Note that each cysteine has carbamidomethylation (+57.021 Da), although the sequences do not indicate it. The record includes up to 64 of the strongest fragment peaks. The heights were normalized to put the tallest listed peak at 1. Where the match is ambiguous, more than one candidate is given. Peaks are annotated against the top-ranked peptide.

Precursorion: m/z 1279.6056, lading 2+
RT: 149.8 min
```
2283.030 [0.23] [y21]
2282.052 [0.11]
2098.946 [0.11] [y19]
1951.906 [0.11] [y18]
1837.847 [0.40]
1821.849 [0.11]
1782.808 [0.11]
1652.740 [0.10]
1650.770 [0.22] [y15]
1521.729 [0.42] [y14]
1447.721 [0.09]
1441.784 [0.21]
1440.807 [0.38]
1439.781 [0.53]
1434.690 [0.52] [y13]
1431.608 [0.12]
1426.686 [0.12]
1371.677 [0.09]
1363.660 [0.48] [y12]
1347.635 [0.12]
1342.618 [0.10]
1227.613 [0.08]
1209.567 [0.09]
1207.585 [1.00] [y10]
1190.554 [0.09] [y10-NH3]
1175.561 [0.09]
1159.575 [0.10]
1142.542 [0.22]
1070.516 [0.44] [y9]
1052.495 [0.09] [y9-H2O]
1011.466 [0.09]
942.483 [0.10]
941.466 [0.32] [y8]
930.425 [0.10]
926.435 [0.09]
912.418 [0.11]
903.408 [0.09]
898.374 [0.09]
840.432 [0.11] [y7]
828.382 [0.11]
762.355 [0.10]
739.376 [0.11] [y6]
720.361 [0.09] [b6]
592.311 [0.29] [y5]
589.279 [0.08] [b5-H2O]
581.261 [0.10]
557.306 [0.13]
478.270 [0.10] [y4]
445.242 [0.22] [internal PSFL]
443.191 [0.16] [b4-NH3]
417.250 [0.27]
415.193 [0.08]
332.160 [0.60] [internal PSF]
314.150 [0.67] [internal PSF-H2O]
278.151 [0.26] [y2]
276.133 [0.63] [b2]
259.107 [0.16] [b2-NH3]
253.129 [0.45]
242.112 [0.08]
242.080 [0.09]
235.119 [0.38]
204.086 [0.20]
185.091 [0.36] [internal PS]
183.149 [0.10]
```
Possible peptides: {"FQPSFLGMESAGVHETTFNSIMK": "99%"}
PTMs: none; Elemental formula: C114H172N28O35S2; Monoisotopic mass: 2557.1981 Da; Error: -0.6 ppm; Explained intensity: 57%; Bond coverage: 16 of 22; From protein: Actin-2 (P53471); Species: Schistosoma mansoni; Neutral mass: 2557.197 Da; Specificity: one end was not made by the enzyme; Order taken from the database: F1-Q2, P3-S4, G7-M8, G12-V13, S20-I21, M22-K23

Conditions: Material from Schistosoma mansoni was analysed. The sample: material: male head; time: adult, 45 days after mouse infection; sex: male. Cleaved with trypsin.